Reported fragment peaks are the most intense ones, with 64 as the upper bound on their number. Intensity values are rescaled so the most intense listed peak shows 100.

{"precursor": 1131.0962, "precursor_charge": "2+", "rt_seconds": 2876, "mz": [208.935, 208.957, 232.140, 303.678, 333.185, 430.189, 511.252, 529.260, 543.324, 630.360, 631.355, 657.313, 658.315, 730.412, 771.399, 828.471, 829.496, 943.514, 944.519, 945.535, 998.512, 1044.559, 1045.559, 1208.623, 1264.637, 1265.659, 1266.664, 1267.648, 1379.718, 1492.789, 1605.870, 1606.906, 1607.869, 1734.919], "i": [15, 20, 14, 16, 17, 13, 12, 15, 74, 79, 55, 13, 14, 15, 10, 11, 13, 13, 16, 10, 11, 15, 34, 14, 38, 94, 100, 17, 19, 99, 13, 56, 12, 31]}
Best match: AAVDTAQINLGYTDVVSPITGR [90%]
PTMs: none
Calculated monoisotopic mass: 2260.1699 Da
Matched intensity: 30%
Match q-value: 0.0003
Precursor neutral mass: 2260.178 Da
Ion assignments: y2+ at 232.140 | y3+ at 333.185 | y5+ at 543.324 | y6+ at 630.360 | y8+ at 828.471 | y9+ at 943.514 | y10+ at 1044.559 | y12+ at 1264.637 | b6+ at 529.260 | b7+ at 657.313 | b6-H2O+ at 511.252

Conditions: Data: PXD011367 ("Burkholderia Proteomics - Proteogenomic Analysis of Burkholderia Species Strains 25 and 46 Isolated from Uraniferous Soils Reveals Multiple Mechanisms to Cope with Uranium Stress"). The material is from Burkholderia sp. H5.7(2011). The sample: strain: SRS-46; genome: SAMN08567954; material: cells; treatment: uranyl nitrate; dose: 1000 µM uranium; time: 1 day; medium: 4 M medium with 0.04% yeast extract. The digestion used trypsin. These spectra were measured on Q Exactive.